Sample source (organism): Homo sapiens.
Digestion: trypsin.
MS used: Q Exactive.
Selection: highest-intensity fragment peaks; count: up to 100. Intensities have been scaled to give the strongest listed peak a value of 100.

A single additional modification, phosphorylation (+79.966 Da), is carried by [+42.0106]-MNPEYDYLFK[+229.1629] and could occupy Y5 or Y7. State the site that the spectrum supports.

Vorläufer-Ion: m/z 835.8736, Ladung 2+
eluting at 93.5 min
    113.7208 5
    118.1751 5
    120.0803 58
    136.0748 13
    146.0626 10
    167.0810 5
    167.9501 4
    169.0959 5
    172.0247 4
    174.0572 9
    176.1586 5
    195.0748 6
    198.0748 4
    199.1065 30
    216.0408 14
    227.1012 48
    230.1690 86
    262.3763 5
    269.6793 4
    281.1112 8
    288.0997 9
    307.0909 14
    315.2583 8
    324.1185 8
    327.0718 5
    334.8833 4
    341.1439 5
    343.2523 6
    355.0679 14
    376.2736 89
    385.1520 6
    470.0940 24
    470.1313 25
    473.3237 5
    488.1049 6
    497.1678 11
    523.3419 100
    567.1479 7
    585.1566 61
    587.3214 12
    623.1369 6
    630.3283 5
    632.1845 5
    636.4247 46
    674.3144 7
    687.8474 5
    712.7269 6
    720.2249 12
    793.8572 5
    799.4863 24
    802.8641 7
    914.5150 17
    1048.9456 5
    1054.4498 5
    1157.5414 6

Y5, not Y7, is consistent with y4 at 799.4863 and y5 at 914.5150. The modification is located at Y5, i.e. [+42.0106]-MNPEY[+79.9663]DYLFK[+229.1629].

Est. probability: 99%
Explained peaks: imm F 120.08, imm Y 136.07, a1 146.06, b1 174.06, int. PE-CO 199.11, imm Y(ph) 216.04, int. PE 227.10, cleaved tag 230.17, b2 288.10, int. NPE 341.14, y1 376.27, b3 385.15, int. EY[+79.9663]D-H2O 470.09, int. PEY[+79.9663] 470.13, int. EY[+79.9663]D 488.10, b4-NH3 497.17, y2 523.34, int. PEY[+79.9663]D 585.16, y3 636.42, y4 799.49, y5 914.52, y6 1157.54